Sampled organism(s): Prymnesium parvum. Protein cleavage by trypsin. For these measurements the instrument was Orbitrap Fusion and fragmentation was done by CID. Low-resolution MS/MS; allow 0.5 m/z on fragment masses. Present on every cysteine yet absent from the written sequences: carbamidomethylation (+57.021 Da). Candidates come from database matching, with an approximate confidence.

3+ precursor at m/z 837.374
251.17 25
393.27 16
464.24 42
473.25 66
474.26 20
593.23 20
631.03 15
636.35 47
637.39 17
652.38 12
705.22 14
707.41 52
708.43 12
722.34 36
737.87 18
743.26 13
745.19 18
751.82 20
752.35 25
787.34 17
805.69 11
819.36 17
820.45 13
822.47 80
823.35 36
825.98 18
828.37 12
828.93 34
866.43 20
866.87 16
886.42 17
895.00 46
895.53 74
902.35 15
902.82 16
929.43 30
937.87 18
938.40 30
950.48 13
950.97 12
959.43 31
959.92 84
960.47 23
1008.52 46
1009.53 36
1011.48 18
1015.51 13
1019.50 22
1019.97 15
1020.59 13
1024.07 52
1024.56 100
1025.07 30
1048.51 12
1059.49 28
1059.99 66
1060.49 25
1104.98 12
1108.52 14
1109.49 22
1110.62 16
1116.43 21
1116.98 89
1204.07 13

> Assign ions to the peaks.
251.17: a2
393.27: b3
464.24: b4
473.25: y4
474.26: y4 iso1
593.23: b5
636.35: y5
637.39: y5 iso1
705.22: b6-NH3
707.41: y6
708.43: y6 iso1
722.34: b6
737.87: y12^2
751.82: b14^2
787.34: y13^2
822.47: y7
823.35: y7 iso1
866.43: y15^2
895.00: y16^2
902.35: b16^2
937.87: b17^2
959.92: y17^2
1008.52: y8
1009.53: y8 iso1
1019.50: b18^2 or b10-NH3
1024.07: y18^2
1059.99: y19^2
1104.98: b20^2
1109.49: y9
1110.62: y9 iso1
1116.98: y20^2

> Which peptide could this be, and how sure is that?
DYNAEEGGTVEHVTWDAYGLQR
P(correct): 99%
Other candidates: none found

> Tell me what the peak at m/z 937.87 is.
Peak m/z 937.87 -> b17^2: the first 17 residues (DYNAEEGGTVEHVTWDA), charge 2+.

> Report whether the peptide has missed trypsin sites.
Missed sites: 0.

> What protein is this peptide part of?
U-box domain-containing protein (AB1Y20_011561, A0AB34IGV7), residues 118 to 139.